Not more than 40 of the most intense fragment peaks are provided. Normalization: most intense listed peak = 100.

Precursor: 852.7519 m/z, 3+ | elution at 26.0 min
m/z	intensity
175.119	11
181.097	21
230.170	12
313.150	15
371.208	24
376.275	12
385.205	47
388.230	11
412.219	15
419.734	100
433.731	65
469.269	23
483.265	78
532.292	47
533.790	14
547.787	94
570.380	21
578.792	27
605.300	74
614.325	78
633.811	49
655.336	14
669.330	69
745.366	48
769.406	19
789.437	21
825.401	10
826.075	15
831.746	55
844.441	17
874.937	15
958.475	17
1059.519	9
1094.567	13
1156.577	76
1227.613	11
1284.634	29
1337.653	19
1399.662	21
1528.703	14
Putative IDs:
#1 [TMT6plex]-SNTPM[Oxidation]GPVENGAPTNVMPEVNR	confident
PTMs: a TMT 6/10/11-plex tag on the N-terminus and oxidation on M5
Chemical formula: C103[13C]4H175N30[15N]O37S2
Calculated monoisotopic mass: 2555.2311 Da
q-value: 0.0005
Measured neutral mass: 2555.234 Da
Residues whose order the peaks leave open: S1-T3, P4-N10, P18-E19, V20-N21
Annotation:
| m/z | ion |
|---|---|
| 175.119 | y1 |
| 230.170 | cleaved tag |
| 313.150 | NTP internal |
| 388.230 | y3 |
| 412.219 | PTNV internal |
| 532.292 | b3 |
| 578.792 | y10++ |
| 605.300 | y11-H2O++ |
| 614.325 | y5 |
| 633.811 | y12-H2O++ |
| 745.366 | y6 |
| 769.406 | b6-CH4SO |
| 844.441 | y7 |
| 958.475 | y8 |
| 1059.519 | y9 |
| 1094.567 | b9-CH4SO |
| 1156.577 | y10 |
| 1227.613 | y11 |
| 1284.634 | y12 |

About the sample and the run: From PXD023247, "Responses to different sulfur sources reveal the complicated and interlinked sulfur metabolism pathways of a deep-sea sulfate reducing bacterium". The sample derives from Oceanidesulfovibrio marinus. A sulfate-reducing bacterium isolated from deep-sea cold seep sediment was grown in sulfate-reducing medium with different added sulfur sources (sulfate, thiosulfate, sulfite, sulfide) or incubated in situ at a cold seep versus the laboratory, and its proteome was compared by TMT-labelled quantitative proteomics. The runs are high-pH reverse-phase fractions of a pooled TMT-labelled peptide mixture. Recorded for this sample: run type: fraction series; strain: CS1; material: cells. The peptides result from digestion with trypsin. Acquisition details: instrument Q Exactive Plus, fragmentation HCD.